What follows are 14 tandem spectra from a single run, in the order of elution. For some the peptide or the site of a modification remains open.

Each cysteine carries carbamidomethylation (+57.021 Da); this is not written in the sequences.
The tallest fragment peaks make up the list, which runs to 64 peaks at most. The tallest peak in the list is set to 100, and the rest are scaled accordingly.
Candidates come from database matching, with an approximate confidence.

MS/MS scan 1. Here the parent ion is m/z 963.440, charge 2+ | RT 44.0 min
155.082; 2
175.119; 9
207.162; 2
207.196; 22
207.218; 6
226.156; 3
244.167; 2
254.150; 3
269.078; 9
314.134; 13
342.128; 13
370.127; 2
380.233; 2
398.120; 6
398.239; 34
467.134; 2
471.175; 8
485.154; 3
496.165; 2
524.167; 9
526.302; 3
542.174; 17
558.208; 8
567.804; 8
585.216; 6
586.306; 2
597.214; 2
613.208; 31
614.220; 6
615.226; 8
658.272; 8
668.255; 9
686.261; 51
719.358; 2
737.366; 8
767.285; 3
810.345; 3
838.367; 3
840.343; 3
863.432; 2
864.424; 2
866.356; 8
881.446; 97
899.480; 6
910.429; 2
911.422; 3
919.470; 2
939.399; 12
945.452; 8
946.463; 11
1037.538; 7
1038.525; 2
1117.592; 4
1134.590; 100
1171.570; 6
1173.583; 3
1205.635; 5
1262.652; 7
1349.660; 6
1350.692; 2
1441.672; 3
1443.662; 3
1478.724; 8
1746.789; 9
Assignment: (+42.01)-M(+15.99)EEESGAPGVPSGNGAPGPK (confidence 0.90)
Calculated monoisotopic mass: 1924.8473 Da | Species: Homo sapiens
Peak labels: 155.08 -> internal-PG | 226.16 -> y2-H2O | 244.17 -> y2 | 254.15 -> internal-PGV | 380.23 -> y4-H2O | 398.24 -> y4 | 526.30 -> y6 | 567.80 -> y13²⁺ | 863.43 -> y10-H2O | 864.42 -> y10-NH3 | 881.45 -> y10 | 1037.54 -> y12 | 1134.59 -> y13 | 1205.64 -> y14 | 1262.65 -> y15 | 1349.66 -> y16 | 1478.72 -> y17

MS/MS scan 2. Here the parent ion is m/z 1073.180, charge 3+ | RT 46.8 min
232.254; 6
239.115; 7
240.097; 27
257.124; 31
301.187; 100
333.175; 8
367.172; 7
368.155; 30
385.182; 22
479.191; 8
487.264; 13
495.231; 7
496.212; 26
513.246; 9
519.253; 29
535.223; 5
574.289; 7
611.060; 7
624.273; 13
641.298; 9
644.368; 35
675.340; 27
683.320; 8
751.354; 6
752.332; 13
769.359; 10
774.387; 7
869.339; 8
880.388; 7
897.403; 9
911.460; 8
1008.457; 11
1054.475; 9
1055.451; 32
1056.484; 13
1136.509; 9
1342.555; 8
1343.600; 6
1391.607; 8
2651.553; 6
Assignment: QQQQQQQQQQQQQQQQQQHVTSWPGK as its M+1 isotope (confidence 0.55)
Peak labels: 239.12 -> b2-H2O | 240.10 -> b2-NH3 | 257.12 -> b2 | 301.19 -> y3 | 367.17 -> b3-H2O | 368.16 -> b3-NH3 | 385.18 -> b3 | 487.26 -> y4 | 495.23 -> b4-H2O | 496.21 -> b4-NH3 | 513.25 -> b4 | 574.29 -> y5 | 624.27 -> b5-NH3 | 641.30 -> b5 | 675.34 -> y6 | 751.35 -> b6-H2O | 752.33 -> b6-NH3 | 769.36 -> b6 | 880.39 -> b7-NH3 | 897.40 -> b7 | 911.46 -> y8 | 1008.46 -> b8-NH3 | 1136.51 -> b9-NH3

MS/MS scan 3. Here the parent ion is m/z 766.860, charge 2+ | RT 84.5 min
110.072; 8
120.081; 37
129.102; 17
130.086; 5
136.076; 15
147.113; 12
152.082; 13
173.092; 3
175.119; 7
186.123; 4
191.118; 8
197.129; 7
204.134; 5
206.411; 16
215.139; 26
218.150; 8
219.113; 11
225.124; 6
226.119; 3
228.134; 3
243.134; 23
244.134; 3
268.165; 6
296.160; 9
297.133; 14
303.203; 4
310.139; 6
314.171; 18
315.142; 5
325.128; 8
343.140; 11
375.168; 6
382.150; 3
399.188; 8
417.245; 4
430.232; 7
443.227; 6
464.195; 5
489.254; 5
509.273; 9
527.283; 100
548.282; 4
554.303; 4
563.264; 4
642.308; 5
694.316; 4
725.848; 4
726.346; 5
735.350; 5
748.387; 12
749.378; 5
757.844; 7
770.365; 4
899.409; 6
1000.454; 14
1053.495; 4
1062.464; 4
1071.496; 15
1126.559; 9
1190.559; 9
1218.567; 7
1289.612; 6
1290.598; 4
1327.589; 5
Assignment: ELAFATEQDPPDAK as its M+1 isotope (confidence 0.90)
Calculated monoisotopic mass: 1530.7202 Da | Species: Homo sapiens
Peak labels: 120.08 -> immonium F | 129.10 -> y1-H2O | 130.09 -> y1-NH3 | 147.11 -> y1 | 173.09 -> internal-AT | 191.12 -> internal-AF-CO | 215.14 -> a2 | 218.15 -> y2 | 219.11 -> internal-AF | 225.12 -> b2-H2O | 243.13 -> b2 | 296.16 -> b3-H2O | 310.14 -> internal-DPP | 314.17 -> b3 | 430.23 -> y4 | 443.23 -> b4-H2O | 509.27 -> y5-H2O | 527.28 -> y5 | 642.31 -> y6 | 770.37 -> y7 | 899.41 -> y8 | 1000.45 -> y9 | 1071.50 -> y10 | 1218.57 -> y11

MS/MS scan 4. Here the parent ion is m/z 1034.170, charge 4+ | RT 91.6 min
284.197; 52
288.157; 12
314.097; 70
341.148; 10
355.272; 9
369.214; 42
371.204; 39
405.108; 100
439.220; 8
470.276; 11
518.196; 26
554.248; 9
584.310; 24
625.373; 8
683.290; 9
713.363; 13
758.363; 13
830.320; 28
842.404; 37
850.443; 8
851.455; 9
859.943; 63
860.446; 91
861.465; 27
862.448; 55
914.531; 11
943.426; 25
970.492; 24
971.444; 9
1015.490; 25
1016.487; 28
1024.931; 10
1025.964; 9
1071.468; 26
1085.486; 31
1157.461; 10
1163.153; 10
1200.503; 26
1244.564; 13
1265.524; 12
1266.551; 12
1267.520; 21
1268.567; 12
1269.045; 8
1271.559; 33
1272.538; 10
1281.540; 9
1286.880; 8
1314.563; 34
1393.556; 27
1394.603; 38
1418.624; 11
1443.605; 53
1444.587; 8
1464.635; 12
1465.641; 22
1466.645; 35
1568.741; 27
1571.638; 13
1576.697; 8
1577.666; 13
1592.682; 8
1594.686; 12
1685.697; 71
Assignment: DCELENQEAHEQDGNDELKDSEEFGENEEENVHSK as its M+1 isotope (confidence 0.30); else DCELEN(+0.98)QEAHEQDGNDELKDSEEFGENEEENVHSK (confidence 0.20); else DCELENQEAHEQDGN(+0.98)DELKDSEEFGENEEENVHSK (confidence 0.15); else DCELENQ(+0.98)EAHEQDGNDELKDSEEFGENEEENVHSK (confidence 0.10)
Peak labels for the first candidate: 371.20 -> y3 | 405.11 -> b3 | 470.28 -> y4 | 518.20 -> b4 | 584.31 -> y5 | 713.36 -> y6 | 842.40 -> y7 | 971.44 -> y8 | 1085.49 -> y9 | 1271.56 -> y11 | 1418.62 -> y12

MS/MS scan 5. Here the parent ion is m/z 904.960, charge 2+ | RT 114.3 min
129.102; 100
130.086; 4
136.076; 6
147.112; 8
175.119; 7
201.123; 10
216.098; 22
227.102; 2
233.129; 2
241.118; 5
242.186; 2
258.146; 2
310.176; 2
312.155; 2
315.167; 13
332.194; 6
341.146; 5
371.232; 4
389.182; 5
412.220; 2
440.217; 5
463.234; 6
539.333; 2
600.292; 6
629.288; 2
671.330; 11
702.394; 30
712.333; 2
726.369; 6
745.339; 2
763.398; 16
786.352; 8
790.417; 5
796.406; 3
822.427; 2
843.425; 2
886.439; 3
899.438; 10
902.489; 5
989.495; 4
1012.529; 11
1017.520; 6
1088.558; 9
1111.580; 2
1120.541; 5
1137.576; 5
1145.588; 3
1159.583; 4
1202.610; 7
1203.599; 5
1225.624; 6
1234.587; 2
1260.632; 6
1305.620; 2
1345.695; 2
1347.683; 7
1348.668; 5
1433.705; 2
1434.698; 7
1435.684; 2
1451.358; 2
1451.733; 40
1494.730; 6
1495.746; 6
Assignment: DLKPENVLLDAHMNAK as its M+1 isotope (confidence 0.90)
Calculated monoisotopic mass: 1806.9298 Da
Peak labels: 129.10 -> y1-H2O | 130.09 -> y1-NH3 | 147.11 -> y1 | 201.12 -> a2 | 315.17 -> y3-NH3 | 332.19 -> y3 | 341.15 -> internal-PEN | 440.22 -> internal-PENV | 463.23 -> y4 | 600.29 -> y5 | 671.33 -> y6 | 726.37 -> y13²⁺ | 786.35 -> y7 | 790.42 -> y14²⁺ | 822.43 -> b15-H2O²⁺ | 899.44 -> y8 | 1012.53 -> y9 | 1111.58 -> y10 | 1225.62 -> y11 | 1345.70 -> b12 | 1433.71 -> y13-H2O | 1434.70 -> y13-NH3 | 1451.73 -> y13

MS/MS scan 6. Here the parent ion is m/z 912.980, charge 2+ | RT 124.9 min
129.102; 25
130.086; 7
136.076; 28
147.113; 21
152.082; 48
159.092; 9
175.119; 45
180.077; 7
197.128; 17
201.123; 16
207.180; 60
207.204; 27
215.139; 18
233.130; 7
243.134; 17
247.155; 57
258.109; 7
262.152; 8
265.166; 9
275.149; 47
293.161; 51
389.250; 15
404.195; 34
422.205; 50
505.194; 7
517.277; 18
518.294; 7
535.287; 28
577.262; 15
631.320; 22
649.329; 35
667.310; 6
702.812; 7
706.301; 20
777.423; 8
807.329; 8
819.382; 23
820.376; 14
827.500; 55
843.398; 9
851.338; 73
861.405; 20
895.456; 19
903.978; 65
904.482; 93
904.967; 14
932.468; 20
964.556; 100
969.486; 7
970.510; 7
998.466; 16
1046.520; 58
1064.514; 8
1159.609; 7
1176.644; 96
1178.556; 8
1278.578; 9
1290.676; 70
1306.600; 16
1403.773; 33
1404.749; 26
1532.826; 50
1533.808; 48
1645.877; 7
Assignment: (+42.01)-HLEINPDHPIVETLR (confidence 0.99)
Calculated monoisotopic mass: 1823.9530 Da | Species: Homo sapiens
Peak labels: 152.08 -> a1 | 175.12 -> y1 | 180.08 -> b1 | 197.13 -> internal-TL-H2O | 215.14 -> internal-TL | 243.13 -> internal-LE | 265.17 -> a2 | 275.15 -> b2-H2O | 293.16 -> b2 | 389.25 -> y3 | 404.20 -> b3-H2O | 422.21 -> b3 | 517.28 -> b4-H2O | 518.29 -> y4 | 535.29 -> b4 | 631.32 -> b5-H2O | 649.33 -> b5 | 827.50 -> y7 | 843.40 -> b7-H2O | 861.41 -> b7 | 903.98 -> precursor-H2O²⁺ | 904.48 -> precursor-NH3²⁺ | 964.56 -> y8 | 998.47 -> b8 | 1159.61 -> y10-NH3 | 1176.64 -> y10 | 1290.68 -> y11 | 1403.77 -> y12 | 1532.83 -> y13 | 1645.88 -> y14

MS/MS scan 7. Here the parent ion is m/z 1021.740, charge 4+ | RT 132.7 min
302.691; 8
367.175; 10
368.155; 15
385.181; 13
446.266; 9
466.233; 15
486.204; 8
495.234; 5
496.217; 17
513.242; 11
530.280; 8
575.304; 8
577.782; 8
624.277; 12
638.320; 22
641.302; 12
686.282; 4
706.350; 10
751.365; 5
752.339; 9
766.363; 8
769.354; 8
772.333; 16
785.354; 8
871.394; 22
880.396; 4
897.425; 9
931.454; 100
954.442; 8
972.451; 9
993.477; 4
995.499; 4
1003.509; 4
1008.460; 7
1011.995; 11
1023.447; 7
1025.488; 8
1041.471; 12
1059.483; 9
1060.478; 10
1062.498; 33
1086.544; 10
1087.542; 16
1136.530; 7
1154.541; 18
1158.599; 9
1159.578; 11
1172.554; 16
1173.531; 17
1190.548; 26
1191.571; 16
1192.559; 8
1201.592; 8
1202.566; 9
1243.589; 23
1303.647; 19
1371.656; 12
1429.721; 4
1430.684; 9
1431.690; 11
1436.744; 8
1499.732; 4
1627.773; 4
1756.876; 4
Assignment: TQHEEFVTSLAQQQQQQQQQQQQLQMPQMEAEVK as its M+1 isotope (confidence 0.75)
Peak labels: 367.18 -> b3 | 385.18 -> internal-QQQ | 446.27 -> y4 | 466.23 -> y8²⁺ | 486.20 -> internal-PQME | 496.22 -> b4 | 513.24 -> internal-QQQQ | 575.30 -> y5 | 577.78 -> b10-H2O²⁺ | 686.28 -> internal-PQMEAE | 706.35 -> y6 | 772.33 -> b6 | 871.39 -> b7 | 931.45 -> y8 | 954.44 -> b8-H2O | 972.45 -> b8 | 1041.47 -> b9-H2O | 1059.48 -> b9 | 1060.48 -> b9+i | 1062.50 -> y9 | 1154.54 -> b10-H2O | 1172.55 -> b10 | 1173.53 -> y10-NH3 | 1190.55 -> y10 | 1243.59 -> b11 | 1303.65 -> y11 | 1371.66 -> b12 | 1431.69 -> y12 | 1499.73 -> b13 | 1627.77 -> b14

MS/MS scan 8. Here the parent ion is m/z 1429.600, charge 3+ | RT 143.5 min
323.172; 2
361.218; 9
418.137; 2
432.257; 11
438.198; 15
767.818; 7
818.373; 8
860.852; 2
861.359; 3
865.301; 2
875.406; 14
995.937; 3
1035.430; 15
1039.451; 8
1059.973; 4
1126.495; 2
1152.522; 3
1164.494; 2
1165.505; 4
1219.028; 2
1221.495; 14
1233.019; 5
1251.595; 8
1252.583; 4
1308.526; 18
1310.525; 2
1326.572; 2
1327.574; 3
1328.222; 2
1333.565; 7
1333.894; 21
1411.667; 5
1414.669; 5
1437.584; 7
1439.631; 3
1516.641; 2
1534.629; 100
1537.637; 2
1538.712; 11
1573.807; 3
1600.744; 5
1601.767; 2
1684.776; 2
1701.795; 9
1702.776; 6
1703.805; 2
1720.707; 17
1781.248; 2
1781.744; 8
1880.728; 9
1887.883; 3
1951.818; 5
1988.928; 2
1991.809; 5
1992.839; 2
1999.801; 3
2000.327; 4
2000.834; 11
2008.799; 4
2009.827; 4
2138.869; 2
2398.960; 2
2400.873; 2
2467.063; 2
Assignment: WTPPQDSGGREDIVYSVTCEQ(+0.98)CWPESGECGPCEASVR (confidence 0.65); else WTPPQDSGGREDIVYSVTCEQCWPESGECGPCEASVR as its M+1 isotope (confidence 0.30)
Species: Homo sapiens
Peak labels for the first candidate: 323.17 -> internal-PPQ | 361.22 -> y3 | 432.26 -> y4 | 438.20 -> y8²⁺ | 767.82 -> y14²⁺ | 818.37 -> y7 | 860.85 -> y15²⁺ | 861.36 -> y15²⁺+i | 875.41 -> y8 | 1035.43 -> y9 | 1164.49 -> y10 | 1221.50 -> y11 | 1308.53 -> y12 | 1326.57 -> b12 | 1327.57 -> b12+i | 1333.89 -> y35³⁺ | 1437.58 -> y13 | 1439.63 -> b13 | 1516.64 -> y14-H2O | 1534.63 -> y14 | 1538.71 -> b14 | 1684.78 -> b15-NH3 | 1701.80 -> b15 | 1720.71 -> y15 | 1781.74 -> y31²⁺ | 1880.73 -> y16 | 1887.88 -> b17 | 1951.82 -> y34²⁺ | 1988.93 -> b18 | 1991.81 -> y35-NH3²⁺ | 2000.33 -> y35²⁺ | 2000.83 -> y35²⁺+i

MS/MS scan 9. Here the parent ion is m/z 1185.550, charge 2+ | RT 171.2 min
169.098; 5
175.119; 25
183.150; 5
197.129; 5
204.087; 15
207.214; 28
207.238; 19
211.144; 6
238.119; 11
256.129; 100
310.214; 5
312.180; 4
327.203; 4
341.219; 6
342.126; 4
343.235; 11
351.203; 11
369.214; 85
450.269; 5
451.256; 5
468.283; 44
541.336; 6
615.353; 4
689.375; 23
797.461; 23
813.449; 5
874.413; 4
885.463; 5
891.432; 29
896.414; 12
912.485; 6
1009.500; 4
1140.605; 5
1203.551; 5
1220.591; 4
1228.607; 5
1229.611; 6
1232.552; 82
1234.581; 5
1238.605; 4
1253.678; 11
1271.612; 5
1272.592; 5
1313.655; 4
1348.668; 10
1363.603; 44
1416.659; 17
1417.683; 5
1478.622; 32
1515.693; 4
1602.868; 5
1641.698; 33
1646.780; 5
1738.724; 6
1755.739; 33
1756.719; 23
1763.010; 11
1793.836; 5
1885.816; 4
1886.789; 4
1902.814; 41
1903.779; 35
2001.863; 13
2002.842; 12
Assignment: (+42.01)-VNIVFNYDMPEDSDTYLHR (confidence 0.90)
Calculated monoisotopic mass: 2369.0634 Da | Species: Homo sapiens
Peak labels: 175.12 -> y1 | 238.12 -> b2-H2O | 256.13 -> b2 | 312.18 -> y2 | 327.20 -> internal-NIV | 341.22 -> a3 | 351.20 -> b3-H2O | 369.21 -> b3 | 450.27 -> b4-H2O | 451.26 -> b4-NH3 | 468.28 -> b4 | 615.35 -> b5 | 689.38 -> y5 | 874.41 -> y7-NH3 | 891.43 -> y7 | 1232.55 -> y10 | 1363.60 -> y11 | 1478.62 -> y12 | 1641.70 -> y13 | 1738.72 -> y14-NH3 | 1755.74 -> y14 | 1902.81 -> y15 | 2001.86 -> y16

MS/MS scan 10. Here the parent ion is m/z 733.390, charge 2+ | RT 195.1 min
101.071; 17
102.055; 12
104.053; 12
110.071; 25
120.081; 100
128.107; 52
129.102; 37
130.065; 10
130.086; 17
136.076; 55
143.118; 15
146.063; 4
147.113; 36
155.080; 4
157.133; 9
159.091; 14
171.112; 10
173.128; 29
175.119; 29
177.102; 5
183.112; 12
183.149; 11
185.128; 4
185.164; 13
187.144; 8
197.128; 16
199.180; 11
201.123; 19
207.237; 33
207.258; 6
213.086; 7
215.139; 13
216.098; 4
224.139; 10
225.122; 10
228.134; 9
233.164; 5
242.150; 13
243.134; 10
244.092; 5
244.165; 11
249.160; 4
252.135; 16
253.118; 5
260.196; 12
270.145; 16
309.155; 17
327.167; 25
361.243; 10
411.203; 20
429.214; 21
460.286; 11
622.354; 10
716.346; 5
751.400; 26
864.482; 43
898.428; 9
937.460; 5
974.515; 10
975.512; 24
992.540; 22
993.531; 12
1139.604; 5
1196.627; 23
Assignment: (+42.01)-LNGFQLENFTLK (confidence 0.99)
Calculated monoisotopic mass: 1464.7613 Da | Species: Homo sapiens
Peak labels: 101.07 -> immonium Q | 102.06 -> immonium E | 120.08 -> immonium F | 128.11 -> a1 | 129.10 -> y1-H2O | 130.09 -> y1-NH3 | 147.11 -> y1 | 187.14 -> internal-TL-CO | 197.13 -> internal-TL-H2O | 215.14 -> internal-TL | 216.10 -> internal-EN-CO | 225.12 -> internal-LE-H2O | 242.15 -> a2 | 243.13 -> internal-LE | 244.09 -> internal-EN | 252.14 -> b2-H2O | 253.12 -> b2-NH3 | 260.20 -> y2 | 270.15 -> b2 | 309.16 -> b3-H2O | 327.17 -> b3 | 361.24 -> y3 | 622.35 -> y5 | 751.40 -> y6 | 864.48 -> y7 | 975.51 -> y8-NH3 | 992.54 -> y8 | 1139.60 -> y9 | 1196.63 -> y10

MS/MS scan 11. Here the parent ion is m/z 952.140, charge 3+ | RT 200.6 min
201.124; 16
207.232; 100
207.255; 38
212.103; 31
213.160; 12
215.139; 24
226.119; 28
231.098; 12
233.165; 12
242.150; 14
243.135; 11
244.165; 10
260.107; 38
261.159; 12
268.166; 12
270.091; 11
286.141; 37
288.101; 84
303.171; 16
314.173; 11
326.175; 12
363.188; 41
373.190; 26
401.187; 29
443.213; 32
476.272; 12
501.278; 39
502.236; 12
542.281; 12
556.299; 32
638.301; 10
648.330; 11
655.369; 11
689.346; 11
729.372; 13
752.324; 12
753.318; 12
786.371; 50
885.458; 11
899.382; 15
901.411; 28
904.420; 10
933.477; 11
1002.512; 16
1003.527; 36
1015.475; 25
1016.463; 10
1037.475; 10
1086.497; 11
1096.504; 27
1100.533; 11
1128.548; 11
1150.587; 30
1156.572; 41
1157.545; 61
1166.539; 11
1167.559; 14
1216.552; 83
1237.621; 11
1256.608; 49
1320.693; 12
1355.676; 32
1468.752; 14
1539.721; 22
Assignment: (+42.01)-NMITGTAPLDGCILVVAANDGPMPQTR (confidence 0.90)
Calculated monoisotopic mass: 2853.3823 Da | Species: Homo sapiens
Peak labels: 242.15 -> internal-VAA | 260.11 -> a2 | 270.09 -> b2-H2O | 286.14 -> internal-LDG | 288.10 -> b2 | 373.19 -> a3 | 401.19 -> b3 | 501.28 -> y4 | 502.24 -> b4 | 729.37 -> y6 | 901.41 -> y8 | 1015.48 -> y9 | 1086.50 -> y10 | 1096.50 -> b11-NH3 | 1157.55 -> y11 | 1256.61 -> y12 | 1355.68 -> y13 | 1468.75 -> y14

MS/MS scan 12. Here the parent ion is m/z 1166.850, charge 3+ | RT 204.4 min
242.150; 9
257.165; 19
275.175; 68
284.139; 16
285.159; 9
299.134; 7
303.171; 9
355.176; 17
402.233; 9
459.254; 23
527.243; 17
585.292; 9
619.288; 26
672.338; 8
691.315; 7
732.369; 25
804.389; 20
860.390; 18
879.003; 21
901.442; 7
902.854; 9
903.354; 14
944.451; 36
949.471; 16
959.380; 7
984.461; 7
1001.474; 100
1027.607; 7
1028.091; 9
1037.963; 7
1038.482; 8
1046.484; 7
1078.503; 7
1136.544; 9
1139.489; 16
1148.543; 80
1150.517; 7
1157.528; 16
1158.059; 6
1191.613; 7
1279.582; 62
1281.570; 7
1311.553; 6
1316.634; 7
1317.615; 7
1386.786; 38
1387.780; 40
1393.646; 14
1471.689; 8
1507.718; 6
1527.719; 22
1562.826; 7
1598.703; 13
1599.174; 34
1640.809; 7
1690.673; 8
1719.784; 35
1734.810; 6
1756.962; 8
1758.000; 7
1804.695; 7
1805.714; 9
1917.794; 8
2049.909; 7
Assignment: (+42.01)-LFPNSLDQTDMHGDSEYNIMFGPDICGPGTK (confidence 0.90)
Calculated monoisotopic mass: 3497.5214 Da | Species: Homo sapiens
Peak labels: 275.18 -> a2 | 285.16 -> b2-H2O | 299.13 -> internal-PNS | 303.17 -> b2 | 402.23 -> y4 | 459.25 -> y5 | 527.24 -> internal-PNSLD | 619.29 -> y6 | 732.37 -> y7 | 944.45 -> y9 | 1001.47 -> y10 | 1148.54 -> y11 | 1279.58 -> y12 | 1598.70 -> y29²⁺

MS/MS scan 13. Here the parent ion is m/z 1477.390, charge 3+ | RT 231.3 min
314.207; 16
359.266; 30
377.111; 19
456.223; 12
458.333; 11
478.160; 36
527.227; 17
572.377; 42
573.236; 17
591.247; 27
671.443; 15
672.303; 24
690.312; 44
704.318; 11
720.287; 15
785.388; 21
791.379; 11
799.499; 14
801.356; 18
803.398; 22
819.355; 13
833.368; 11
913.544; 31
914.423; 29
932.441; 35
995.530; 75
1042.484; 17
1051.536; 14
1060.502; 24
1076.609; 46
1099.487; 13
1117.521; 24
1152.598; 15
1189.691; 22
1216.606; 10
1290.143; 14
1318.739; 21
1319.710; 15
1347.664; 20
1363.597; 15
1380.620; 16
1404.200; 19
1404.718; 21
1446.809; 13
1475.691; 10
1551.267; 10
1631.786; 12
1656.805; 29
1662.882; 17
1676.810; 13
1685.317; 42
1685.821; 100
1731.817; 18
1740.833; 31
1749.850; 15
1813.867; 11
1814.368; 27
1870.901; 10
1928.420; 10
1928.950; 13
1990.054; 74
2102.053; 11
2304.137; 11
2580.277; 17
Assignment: VLTCTDLEQGPN(+0.98)FFLDFENAQPTESEKEIYNQVNVVLK (confidence 0.85); else VLTCTDLEQGPNFFLDFENAQPTESEKEIYNQVNVVLK as its M+1 isotope (confidence 0.10)
Calculated monoisotopic mass: 4429.1312 Da | Species: Homo sapiens
Peak labels for the first candidate: 314.21 -> b3 | 359.27 -> y3 | 377.11 -> internal-CTD | 456.22 -> b4-H2O | 458.33 -> y4 | 478.16 -> internal-TCTD | 572.38 -> y5 | 671.44 -> y6 | 672.30 -> b6-H2O | 690.31 -> b6 | 785.39 -> b7-H2O | 799.50 -> y7 | 803.40 -> b7 | 913.54 -> y8 | 914.42 -> b8-H2O | 932.44 -> b8 | 995.53 -> y17²⁺ | 1042.48 -> b9-H2O | 1060.50 -> b9 | 1076.61 -> y9 | 1117.52 -> b10 | 1189.69 -> y10 | 1216.61 -> y21²⁺ | 1290.14 -> y22²⁺ | 1318.74 -> y11 | 1347.66 -> y23²⁺ | 1404.20 -> y24²⁺ | 1446.81 -> y12 | 1551.27 -> y26²⁺ | 1662.88 -> y14 | 1676.81 -> y29-H2O²⁺ | 1685.82 -> y29²⁺ | 1740.83 -> y30-H2O²⁺ | 1749.85 -> y30²⁺ | 1814.37 -> y31²⁺ | 1870.90 -> y32²⁺ | 1928.42 -> y33²⁺ | 1990.05 -> y17

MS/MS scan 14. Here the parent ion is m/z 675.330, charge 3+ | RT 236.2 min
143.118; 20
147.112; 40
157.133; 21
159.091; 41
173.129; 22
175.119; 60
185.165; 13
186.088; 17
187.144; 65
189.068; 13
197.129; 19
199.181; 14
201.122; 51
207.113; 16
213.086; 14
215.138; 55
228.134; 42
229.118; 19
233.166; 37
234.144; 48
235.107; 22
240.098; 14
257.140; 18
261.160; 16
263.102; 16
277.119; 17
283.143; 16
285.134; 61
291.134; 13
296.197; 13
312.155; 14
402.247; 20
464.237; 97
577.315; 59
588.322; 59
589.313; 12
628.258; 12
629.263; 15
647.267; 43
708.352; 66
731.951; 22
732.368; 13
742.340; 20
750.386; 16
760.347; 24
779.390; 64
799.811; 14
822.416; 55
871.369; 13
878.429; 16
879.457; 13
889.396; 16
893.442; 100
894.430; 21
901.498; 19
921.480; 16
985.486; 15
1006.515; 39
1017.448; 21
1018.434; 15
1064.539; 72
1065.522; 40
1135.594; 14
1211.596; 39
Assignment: MGLEDTLEQLNAMITESK as its M+1 isotope (confidence 0.90)
Calculated monoisotopic mass: 2021.9649 Da | Species: Homo sapiens
Peak labels: 147.11 -> y1 | 189.07 -> b2 | 234.14 -> y2 | 464.24 -> y4 | 577.32 -> y5 | 629.26 -> b6-H2O | 647.27 -> b6 | 708.35 -> y6 | 742.34 -> b7-H2O | 760.35 -> b7 | 779.39 -> y7 | 871.37 -> b8-H2O | 889.40 -> b8 | 893.44 -> y8 | 1006.52 -> y9 | 1017.45 -> b9

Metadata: The sample was prepared from Homo sapiens. Sample details: strain: OVISE; material: cultured cells; genotype: ARID1A mutant with tet-inducible wild-type ARID1A; treatment: vehicle (DMSO); time: 96 h; medium: RPMI 1640 with 10% fetal calf serum. Protease for the digest: trypsin. The spectra were recorded with HCD fragmentation.